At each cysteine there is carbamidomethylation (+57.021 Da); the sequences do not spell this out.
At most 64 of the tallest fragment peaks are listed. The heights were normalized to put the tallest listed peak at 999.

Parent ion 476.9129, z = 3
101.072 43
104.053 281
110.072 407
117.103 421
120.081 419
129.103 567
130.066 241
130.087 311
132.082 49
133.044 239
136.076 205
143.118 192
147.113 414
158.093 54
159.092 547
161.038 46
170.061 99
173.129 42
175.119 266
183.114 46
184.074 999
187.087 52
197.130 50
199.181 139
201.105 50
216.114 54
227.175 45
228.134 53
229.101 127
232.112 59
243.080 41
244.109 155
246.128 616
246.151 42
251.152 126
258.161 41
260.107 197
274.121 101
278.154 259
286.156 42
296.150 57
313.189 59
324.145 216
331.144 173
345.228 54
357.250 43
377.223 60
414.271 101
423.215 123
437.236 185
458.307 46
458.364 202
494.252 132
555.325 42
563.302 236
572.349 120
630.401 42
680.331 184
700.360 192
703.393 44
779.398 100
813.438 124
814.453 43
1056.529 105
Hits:
1) VCLGWLHWVMK	almost certain
Elemental formula: C68H101N17O13S2
Monoisotopic mass: 1427.7206 Da
Intensity explained: 40%
Backbone bonds with an ion: 7 of 10
From protein: Filamentation protein (NCU16652, U9W303)
Position in protein: 106-116
Organism: Neurospora crassa
Observed mass: 1427.717 Da
Residues the ladder does not order: V1-C2, L3-W5
Fragment matches: immonium M 104.053 | immonium H 110.072 | y1-H2O 129.103 | y1-NH3 130.087 | immonium C(cam) 133.044 | y1 147.113 | immonium W 159.092 | a2 232.112 | b2 260.107 | y2 278.154 | CLG internal 331.144 | y3 377.223 | HWV internal 423.215 | GWLH internal 494.252 | y4 563.302 | y5 700.360 | y6 813.438

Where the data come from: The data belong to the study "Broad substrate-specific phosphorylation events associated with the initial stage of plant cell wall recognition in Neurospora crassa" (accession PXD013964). organism=Neurospora crassa. enzyme=trypsin. Instrument | Q Exactive.